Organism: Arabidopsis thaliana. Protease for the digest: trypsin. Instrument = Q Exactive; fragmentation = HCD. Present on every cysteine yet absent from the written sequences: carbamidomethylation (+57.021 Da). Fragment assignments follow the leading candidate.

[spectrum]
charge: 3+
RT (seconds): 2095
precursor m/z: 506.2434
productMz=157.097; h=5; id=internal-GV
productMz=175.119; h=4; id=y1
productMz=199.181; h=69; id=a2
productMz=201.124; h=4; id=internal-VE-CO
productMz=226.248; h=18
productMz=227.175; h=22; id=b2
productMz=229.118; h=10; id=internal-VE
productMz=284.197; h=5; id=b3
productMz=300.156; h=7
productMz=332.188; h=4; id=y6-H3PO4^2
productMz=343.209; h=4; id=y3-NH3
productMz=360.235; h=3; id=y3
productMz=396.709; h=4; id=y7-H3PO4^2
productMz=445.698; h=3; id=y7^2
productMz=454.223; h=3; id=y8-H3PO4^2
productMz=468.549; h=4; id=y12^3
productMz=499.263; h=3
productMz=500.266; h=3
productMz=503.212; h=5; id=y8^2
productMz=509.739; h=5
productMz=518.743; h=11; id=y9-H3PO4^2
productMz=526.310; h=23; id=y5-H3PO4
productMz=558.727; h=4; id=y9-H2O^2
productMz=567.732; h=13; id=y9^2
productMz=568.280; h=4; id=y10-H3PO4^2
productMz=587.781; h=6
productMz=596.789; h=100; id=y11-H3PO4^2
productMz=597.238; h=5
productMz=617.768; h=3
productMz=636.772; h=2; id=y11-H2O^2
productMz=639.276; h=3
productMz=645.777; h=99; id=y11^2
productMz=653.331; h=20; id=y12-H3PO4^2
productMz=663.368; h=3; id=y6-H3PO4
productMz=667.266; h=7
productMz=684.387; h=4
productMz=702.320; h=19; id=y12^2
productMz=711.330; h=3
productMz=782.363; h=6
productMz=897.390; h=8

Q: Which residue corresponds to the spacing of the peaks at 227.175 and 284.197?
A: The observed gap, 57.022, agrees with the residue mass of glycine (G), 57.021.

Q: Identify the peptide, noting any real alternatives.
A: LLGVEDEHPS(+79.97)KGR
Probability correct: 99%